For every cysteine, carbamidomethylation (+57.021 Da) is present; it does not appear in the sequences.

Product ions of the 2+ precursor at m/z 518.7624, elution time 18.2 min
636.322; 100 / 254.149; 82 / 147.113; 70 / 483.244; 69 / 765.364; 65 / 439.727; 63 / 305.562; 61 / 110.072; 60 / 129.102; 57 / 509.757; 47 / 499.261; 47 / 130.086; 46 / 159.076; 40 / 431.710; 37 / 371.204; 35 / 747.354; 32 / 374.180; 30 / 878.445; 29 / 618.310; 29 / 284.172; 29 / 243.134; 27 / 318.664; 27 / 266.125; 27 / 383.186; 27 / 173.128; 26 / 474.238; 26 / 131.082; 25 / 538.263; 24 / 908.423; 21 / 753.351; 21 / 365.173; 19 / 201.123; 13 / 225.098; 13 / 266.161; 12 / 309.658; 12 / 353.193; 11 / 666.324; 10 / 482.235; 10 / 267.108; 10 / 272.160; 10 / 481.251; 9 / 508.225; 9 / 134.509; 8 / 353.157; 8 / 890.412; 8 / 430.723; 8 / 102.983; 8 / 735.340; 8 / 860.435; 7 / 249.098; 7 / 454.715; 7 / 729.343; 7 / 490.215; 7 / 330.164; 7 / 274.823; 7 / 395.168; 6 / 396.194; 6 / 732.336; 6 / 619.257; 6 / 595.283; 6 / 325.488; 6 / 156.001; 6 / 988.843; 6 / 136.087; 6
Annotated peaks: 110.072 [immonium H], 129.102 [y1-18], 130.086 [y1-17], 131.082 [a2], 147.113 [y1], 159.076 [b2], 173.128 [internal-SL-28], 201.123 [internal-SL], 225.098 [internal-SH], 243.134 [internal-LE], 249.098 [internal-EH-18], 254.149 [b3-18], 266.125 [internal-HQ], 266.161 [y2-18], 267.108 [internal-EH], 272.160 [b3], 284.172 [y2], 309.658 [y5-18^2], 318.664 [y5^2], 330.164 [internal-SLE], 353.157 [internal-HQS], 353.193 [y3-18], 371.204 [y3], 374.180 [y6-18^2], 383.186 [y6^2], 395.168 [internal-EHQ], 430.723 [y7-18^2], 439.727 [y7^2], 474.238 [y8-18^2], 481.251 [y4-18], 482.235 [y4-17], 483.244 [y8^2], 490.215 [internal-HQSH], 499.261 [y4], 509.757 [prec-18^2], 538.263 [b5], 618.310 [y5-18], 636.322 [y5], 666.324 [b6], 735.340 [b7-18], 747.354 [y6-18], 753.351 [b7], 765.364 [y6], 860.435 [y7-18], 878.445 [y7], 890.412 [b8]
Best match: ASLEHQSHK, probability 99%
Theoretical neutral mass: 1035.5098 Da
Protein: Osteopontin (Spp1, P10923)
Protein's organism: Mus musculus
Neutral mass: 1035.510 Da

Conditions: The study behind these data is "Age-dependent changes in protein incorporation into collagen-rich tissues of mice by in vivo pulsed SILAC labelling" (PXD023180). The sample material stems from Mus musculus. Conditions of this sample: treatment: pulsed SILAC heavy lysine diet. The proteins underwent trypsin digestion. The fragmentation method was HCD.